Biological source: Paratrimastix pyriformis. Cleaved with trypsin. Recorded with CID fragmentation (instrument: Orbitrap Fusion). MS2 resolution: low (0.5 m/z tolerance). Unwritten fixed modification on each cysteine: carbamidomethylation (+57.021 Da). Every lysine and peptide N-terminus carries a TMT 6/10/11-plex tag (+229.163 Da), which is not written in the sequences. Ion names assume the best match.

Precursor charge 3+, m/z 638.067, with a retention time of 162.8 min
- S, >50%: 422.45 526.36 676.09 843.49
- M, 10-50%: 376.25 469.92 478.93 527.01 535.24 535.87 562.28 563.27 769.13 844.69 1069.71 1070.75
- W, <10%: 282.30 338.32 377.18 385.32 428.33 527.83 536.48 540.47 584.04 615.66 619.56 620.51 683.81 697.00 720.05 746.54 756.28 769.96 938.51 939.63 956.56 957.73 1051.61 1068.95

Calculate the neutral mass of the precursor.
1911.179 Da, calculated as (m/z − 1.00728) × 3.

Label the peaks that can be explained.
376.25 (y1) | 562.28 (y2) | 338.32 (y3++) | 746.54 (y4) | 843.49 (y5) | 422.45 (y5++) | 756.28 (b4) | 1069.71 (b7) | 535.24 (b7++) | 584.04 (b8++) | 676.09 (b10++) | 469.92 (b6-H2O++) | 1051.61 (b7-H2O) | 526.36 (b7-H2O++) | 478.93 (y6++ or b6++) | 769.13 (b11++ or y11-H2O++) | 939.63 (y6-NH3 or b6-NH3) | 377.18 (y1 M+1) | 563.27 (y2 M+1) | 844.69 (y5 M+1)

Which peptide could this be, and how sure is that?
QLWVVTIPAIWK
Confidence in the match: very strong
Could also be: none close

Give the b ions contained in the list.
b4, b7, b8 and b10.